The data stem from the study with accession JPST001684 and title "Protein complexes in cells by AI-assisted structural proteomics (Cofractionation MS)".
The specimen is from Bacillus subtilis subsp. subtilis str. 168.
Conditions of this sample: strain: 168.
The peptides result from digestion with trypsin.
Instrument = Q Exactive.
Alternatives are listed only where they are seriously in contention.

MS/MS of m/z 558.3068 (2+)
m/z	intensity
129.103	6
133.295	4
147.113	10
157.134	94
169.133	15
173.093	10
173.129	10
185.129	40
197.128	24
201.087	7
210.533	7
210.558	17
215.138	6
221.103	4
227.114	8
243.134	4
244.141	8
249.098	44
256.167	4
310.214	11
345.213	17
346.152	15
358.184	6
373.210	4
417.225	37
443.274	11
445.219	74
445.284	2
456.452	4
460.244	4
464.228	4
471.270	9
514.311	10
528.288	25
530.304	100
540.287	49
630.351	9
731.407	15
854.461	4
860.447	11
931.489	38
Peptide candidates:
1) AIAETANGQIK | very strong
PTMs: none
Theoretical neutral mass: 1114.5982 Da
Share of listed intensity explained: 29%
Bonds covered: 6 of 10
Protein: Uncharacterized protein YvlB (yvlB, O34628)
Position in protein: 226-236
Organism: Bacillus subtilis
Measured neutral mass: 1114.599 Da
Residues whose order the peaks leave open: A1-I2, A6-N7, G8-I10
What each peak is: 147.11 -> y1, 445.28 -> y4, 630.35 -> y6, 731.41 -> y7, 860.45 -> y8, 931.49 -> y9, 185.13 -> b2, 256.17 -> b3, 129.10 -> y1-H2O, 157.13 -> a2